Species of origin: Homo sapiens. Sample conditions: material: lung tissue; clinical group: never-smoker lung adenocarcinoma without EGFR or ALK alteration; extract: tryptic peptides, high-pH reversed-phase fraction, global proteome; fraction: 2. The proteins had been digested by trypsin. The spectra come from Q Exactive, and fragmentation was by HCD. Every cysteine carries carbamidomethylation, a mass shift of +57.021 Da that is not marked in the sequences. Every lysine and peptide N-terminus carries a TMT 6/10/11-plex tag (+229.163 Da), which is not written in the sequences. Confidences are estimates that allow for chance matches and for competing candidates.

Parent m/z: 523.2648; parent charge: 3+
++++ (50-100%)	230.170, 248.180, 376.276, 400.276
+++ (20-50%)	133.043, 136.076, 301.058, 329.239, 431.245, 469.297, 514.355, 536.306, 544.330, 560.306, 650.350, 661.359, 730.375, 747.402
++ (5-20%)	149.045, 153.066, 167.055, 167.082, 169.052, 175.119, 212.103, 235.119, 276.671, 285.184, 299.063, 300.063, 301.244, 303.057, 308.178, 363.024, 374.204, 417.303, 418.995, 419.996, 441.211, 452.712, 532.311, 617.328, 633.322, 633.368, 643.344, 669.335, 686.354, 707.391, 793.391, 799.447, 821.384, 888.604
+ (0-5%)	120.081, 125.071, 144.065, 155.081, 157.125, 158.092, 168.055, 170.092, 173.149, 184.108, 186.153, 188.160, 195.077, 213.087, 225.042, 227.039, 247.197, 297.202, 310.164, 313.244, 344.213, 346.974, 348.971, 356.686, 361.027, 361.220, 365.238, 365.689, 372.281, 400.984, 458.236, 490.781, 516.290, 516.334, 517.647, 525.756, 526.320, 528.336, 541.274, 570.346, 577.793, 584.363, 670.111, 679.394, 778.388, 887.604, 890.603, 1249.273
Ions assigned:
* 133.043 = imm(C(cam))
* 230.170 = whole tag
* 301.244 = a1
* 329.239 = b1
* 365.689 = y4-NH3 2+
* 372.281 = a2
* 374.204 = y4 2+
* 376.276 = y1
* 400.276 = b2
* 532.311 = a3
* 536.306 = y2
* 560.306 = b3
* 633.322 = y3-NH3
* 643.344 = b4-H2O
* 650.350 = y3
* 661.359 = b4
* 730.375 = y4-NH3
* 747.402 = y4
* 793.391 = a5
* 821.384 = b5
Suggested sequence: VACTCPNCK, 99%
Chemical formula: C58[13C]8H112N16[15N]2O19S3
Calculated mass: 1566.7722 Da
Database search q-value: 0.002
Source protein: Transcription factor Sp3 (SP3, Q02447)
Position in protein: 598-606
Precursor neutral mass: 1566.773 Da